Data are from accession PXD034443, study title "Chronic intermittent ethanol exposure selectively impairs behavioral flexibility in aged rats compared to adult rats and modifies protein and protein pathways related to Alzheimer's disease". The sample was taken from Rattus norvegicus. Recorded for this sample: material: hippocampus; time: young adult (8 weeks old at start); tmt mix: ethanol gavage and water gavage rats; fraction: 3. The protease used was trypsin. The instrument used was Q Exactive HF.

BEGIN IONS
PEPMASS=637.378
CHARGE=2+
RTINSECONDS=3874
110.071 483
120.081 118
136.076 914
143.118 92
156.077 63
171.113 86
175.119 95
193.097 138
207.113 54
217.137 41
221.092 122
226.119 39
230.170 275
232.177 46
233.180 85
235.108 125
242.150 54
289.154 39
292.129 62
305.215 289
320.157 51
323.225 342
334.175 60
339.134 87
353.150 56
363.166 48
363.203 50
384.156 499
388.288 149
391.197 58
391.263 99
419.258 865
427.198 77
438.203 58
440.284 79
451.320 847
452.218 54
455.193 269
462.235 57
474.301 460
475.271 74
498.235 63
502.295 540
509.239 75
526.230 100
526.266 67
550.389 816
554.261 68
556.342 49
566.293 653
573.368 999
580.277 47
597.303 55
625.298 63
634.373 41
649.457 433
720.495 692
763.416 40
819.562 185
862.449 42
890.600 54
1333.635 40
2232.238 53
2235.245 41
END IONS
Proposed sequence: GYYAVAVVK[TMTpro]
Posterior probability: 99%
Modified residues: a TMTpro tag on K9
Cleavages seen: 7 of 8
Order not fixed by the main ion series: G1-Y2
Annotation: imm(Y) at 136.076, a2 at 193.097, b2 at 221.092, internal AVA at 242.150, intact tag at 305.215, internal YAV at 334.175, b3 at 384.156, a4 at 427.198, y1 at 451.320, b4 at 455.193, a5 at 526.266, y2 at 550.389, b5 at 554.261, a6 at 597.303, b6 at 625.298, y3 at 649.457, y4 at 720.495, y5 at 819.562, y6 at 890.600